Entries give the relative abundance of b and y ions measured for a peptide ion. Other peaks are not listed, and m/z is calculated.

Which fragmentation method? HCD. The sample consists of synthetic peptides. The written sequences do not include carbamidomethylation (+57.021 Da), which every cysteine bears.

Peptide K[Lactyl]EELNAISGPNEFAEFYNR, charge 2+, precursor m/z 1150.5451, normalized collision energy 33
175.119 49 y1
289.162 19 y2
330.166 71 b2
452.225 24 y3
459.209 85 b3
572.293 21 b4
599.294 39 y4
728.336 17 y5
757.373 36 b6
799.373 21 y6
946.442 23 y7
1286.580 30 y10
1343.601 50 y11
1430.634 100 y12
1543.718 28 y13
1614.755 15 y14

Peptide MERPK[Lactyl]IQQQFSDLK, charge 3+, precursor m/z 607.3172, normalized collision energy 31
147.113 100 y1
260.197 97 y2
261.090 13 b2
357.684 57 b5^2+
375.224 25 y3
414.226 24 b6^2+
417.191 30 b3
462.256 34 y4
478.255 50 b7^2+
514.244 9 b4
542.284 68 b8^2+
609.324 62 y5
679.848 1 b10^2+
714.360 84 b5
737.383 37 y6
780.431 41 y12^2+
827.444 92 b6
844.952 3 y13^2+
865.441 19 y7
955.503 32 b7
993.500 15 y8
1083.562 21 b8
1211.620 4 b9

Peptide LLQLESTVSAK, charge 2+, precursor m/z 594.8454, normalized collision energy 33
147.113 18 y1
218.150 12 y2
227.175 38 b2
305.182 51 y3
355.234 33 b3
404.250 17 y4
468.318 4 b4
505.298 18 y5
592.330 58 y6
721.373 77 y7
834.457 100 y8
962.515 73 y9
1075.599 10 y10

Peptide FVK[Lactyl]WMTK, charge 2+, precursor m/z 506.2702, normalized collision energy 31
147.113 81 y1
247.144 24 b2
248.160 37 y2
283.144 15 y4^2+
379.201 19 y3
382.694 3 b5^2+
383.202 15 y5^2+
432.736 3 y6^2+
447.260 21 b3
565.280 35 y4
633.340 4 b4
764.380 4 b5
765.396 100 y5
864.465 28 y6
865.428 1 b6